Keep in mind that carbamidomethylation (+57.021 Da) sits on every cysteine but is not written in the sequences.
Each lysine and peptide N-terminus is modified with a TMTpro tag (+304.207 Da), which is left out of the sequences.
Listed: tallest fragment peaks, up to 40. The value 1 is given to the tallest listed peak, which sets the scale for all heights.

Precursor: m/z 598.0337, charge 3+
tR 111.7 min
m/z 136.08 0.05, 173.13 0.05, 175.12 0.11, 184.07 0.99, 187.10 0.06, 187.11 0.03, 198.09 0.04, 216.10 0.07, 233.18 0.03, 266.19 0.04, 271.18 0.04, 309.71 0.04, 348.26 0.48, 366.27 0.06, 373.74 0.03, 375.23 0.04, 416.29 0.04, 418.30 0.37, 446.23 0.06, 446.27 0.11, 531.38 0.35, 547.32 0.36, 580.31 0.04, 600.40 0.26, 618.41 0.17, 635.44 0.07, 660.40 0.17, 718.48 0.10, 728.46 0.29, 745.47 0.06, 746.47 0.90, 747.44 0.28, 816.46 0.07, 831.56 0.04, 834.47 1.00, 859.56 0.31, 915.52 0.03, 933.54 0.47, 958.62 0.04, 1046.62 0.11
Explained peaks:
ion	m/z
y1	175.12
y3	375.23
y4	446.27
y5	547.32
y6	660.40
y7	747.44
y8	834.47
y9	933.54
y10	1046.62
b1	418.30
b2	531.38
b3	618.41
b4	746.47
b5	859.56
b6	958.62
y2-NH3	271.18
y8-H2O	816.46
y9-H2O	915.52
b3-H2O	600.40
b4-H2O	728.46
a4	718.48
a5	831.56
int. VS	187.11
int. SQ-H2O	198.09
int. SQ	216.10
Interpretation: LISQIVSSITASLR
Confidence: 0.99
Mods: only the fixed ones; Formula: C73[13C]7H143N19[15N]2O24; Matched intensity: 73%; Bonds covered: 12 of 13; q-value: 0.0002

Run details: The origin of the sample is Rattus norvegicus. Experimental condition: material: hippocampus; time: aged (70 weeks old at start); tmt mix: ethanol gavage and water gavage rats; fraction: 21. Protease for the digest: trypsin. The mass spectrometer was Q Exactive HF.